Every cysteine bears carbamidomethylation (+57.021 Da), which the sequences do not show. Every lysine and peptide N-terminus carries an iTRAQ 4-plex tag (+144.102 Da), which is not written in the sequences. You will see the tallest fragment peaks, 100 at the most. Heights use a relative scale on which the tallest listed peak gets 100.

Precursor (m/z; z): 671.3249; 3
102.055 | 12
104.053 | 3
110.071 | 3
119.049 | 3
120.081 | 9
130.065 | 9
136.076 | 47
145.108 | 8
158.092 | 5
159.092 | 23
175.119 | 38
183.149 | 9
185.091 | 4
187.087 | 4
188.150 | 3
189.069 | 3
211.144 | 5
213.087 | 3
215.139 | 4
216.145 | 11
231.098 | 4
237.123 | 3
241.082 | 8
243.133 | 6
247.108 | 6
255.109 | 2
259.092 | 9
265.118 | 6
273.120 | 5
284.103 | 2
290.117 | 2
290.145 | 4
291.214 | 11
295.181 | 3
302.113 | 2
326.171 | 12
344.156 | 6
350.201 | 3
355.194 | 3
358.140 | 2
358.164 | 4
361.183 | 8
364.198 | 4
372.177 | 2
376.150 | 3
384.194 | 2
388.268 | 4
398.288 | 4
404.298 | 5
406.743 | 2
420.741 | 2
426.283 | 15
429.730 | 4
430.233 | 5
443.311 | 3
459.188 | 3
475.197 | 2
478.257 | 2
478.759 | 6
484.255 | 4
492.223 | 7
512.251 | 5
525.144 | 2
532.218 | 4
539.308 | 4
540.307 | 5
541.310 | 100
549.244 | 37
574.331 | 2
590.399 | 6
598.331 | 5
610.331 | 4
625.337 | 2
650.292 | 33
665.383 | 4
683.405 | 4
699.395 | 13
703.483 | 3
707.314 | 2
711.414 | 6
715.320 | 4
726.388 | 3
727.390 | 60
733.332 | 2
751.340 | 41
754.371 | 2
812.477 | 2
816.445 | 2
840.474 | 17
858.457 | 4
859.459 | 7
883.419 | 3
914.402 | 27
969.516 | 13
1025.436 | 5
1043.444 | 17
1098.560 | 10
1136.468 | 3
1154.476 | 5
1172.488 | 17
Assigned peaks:
175.119: y1+
290.145: y2+
361.183: y3+
492.223: y4+
549.244: y5+
650.292: y6+
751.340: y7+
914.402: y8+
1043.444: y9+
1172.488: y10+
216.145: b1+
426.283: b3+
541.310: b4+
727.390: b5+
840.474: b6+
969.516: b7+
1098.560: b8+
158.092: y1-NH3+
273.120: y2-NH3+
344.156: y3-NH3+
475.197: y4-NH3+
532.218: y5-NH3+
733.332: y7-H2O+
1025.436: y9-H2O+
1154.476: y10-H2O+
188.150: a1+
398.288: a3+
699.395: a5+
812.477: a6+
183.149: int(PI-CO)
189.069: int(GM)
211.144: int(PI)
215.139: int(IE-CO)
231.098: int(EE-CO)
237.123: int(YT-CO)
241.082: int(EE-H2O)
243.133: int(IE)
247.108: int(YT-H2O)
259.092: int(EE)
265.118: int(YT)
290.117: int(TGM)
302.113: int(DW)
326.171: int(PID)
372.177: int(IEE)
512.251: int(PIDW)
625.337: int(PIDWI)
102.055: E immonium
104.053: M immonium
136.076: Y immonium
159.092: W immonium
145.108: cleaved tag
Putative peptide: APIDWIEEYTTGMADR
Assignment confidence: firm
Modified residues: only the fixed ones | Elemental formula: C86[13C]3H134N21[15N]O29S | Precursor error: +2.5 ppm | Matched intensity: 79% | Bonds covered: 14 of 15 | From protein: Alpha-1,3/1,6-mannosyltransferase ALG2 (Alg2, Q9DBE8) | Neutral mass: 2010.953 Da

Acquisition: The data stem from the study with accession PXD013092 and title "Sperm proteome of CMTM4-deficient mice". Sampled organism(s): Mus musculus. Proteolysis: trypsin. Data were collected on Q Exactive.